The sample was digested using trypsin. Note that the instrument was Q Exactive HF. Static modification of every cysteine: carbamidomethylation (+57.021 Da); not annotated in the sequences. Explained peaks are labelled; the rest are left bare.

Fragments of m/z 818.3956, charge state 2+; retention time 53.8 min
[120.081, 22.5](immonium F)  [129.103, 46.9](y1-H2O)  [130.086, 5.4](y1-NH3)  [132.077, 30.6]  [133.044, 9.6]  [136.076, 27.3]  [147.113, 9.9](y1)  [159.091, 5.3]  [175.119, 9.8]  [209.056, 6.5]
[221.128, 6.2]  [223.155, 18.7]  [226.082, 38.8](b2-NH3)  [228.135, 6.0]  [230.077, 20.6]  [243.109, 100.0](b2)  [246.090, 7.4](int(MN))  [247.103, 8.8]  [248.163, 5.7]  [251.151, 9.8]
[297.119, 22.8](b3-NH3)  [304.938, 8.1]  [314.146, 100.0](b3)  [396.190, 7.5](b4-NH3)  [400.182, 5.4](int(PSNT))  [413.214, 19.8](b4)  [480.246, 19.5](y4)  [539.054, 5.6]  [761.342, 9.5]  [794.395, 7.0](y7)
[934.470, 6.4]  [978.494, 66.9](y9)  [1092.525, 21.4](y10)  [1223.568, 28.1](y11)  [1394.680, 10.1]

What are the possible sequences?
NQAVMNPSNTVFDAK
Estimated confidence: 99%

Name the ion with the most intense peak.
Peak m/z 243.109 -> b2: the first 2 residues (NQ), charge 1+.